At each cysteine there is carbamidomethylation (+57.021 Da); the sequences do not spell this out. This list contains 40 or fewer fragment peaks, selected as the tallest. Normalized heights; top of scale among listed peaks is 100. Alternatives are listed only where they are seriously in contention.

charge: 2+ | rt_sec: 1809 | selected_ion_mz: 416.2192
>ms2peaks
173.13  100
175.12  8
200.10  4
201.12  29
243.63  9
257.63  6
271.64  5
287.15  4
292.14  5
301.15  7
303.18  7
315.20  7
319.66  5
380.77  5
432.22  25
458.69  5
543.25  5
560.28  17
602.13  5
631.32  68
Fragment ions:
175.12  y1
303.18  y3
432.22  y4
560.28  y5
631.32  y6
201.12  b2
543.25  y5-NH3
271.64  y5-H2O++
173.13  a2
200.10  internal-AQ
Candidate: SLAQEGAR [very strong]
Modifications: none; Chemical formula: C33H58N12O13; Calculated mass: 830.4246 Da; Matched intensity: 83%; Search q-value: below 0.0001; Organism: Ruegeria pomeroyi; Residues whose order the peaks leave open: S1-L2, G6-A7

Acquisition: Species listed for the study: Alteromonas macleodii and Ruegeria pomeroyi DSS-3. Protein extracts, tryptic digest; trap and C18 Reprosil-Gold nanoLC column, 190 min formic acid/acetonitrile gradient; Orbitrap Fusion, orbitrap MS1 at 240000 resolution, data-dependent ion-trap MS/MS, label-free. The sample: strain: DSS-3; material: cells; medium: acetate. enzyme=trypsin. Acquired on Orbitrap Fusion.